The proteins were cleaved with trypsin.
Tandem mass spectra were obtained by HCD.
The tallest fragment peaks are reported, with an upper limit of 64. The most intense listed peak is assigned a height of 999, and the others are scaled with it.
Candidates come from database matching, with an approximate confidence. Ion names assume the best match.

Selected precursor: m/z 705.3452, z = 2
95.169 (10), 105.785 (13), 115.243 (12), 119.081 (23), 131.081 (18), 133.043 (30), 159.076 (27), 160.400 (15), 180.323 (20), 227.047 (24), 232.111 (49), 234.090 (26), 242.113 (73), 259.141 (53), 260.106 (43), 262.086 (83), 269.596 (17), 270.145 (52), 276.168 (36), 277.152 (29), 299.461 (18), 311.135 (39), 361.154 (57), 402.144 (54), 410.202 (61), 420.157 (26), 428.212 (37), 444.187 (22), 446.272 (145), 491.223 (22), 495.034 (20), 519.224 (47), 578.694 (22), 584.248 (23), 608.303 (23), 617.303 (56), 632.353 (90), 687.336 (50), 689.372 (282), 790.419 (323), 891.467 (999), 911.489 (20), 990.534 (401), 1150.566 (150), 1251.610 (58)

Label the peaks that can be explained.
891.47: y8; 990.53: y9; 790.42: y7; 689.37: y6; 1150.57: y10; 446.27: y4; 632.35: y5; 262.09: int. TC[Carbamidomethyl]; 242.11: b3-18; 1251.61: y11; 361.15: int. TC[Carbamidomethyl]V; 617.30: y11-18^2; 402.14: b4-18; 259.14: y2-17; 232.11: int. C[Carbamidomethyl]V-28; 519.22: b5; 260.11: int. C[Carbamidomethyl]V; 276.17: y2; 133.04: immonium C(cam); 159.08: b2; 420.16: b4; 234.09: int. TC[Carbamidomethyl]-28; 131.08: a2

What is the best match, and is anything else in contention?
GTTC[Carbamidomethyl]VTTGWGLTR
Posterior probability: 0.99

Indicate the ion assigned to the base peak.
That peak, m/z 891.467, is y8: the last 8 residues (TTGWGLTR), charge 1+.

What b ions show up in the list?
b2, b4 and b5.

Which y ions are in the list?
y2, y4, y5, y6, y7, y8, y9, y10 and y11.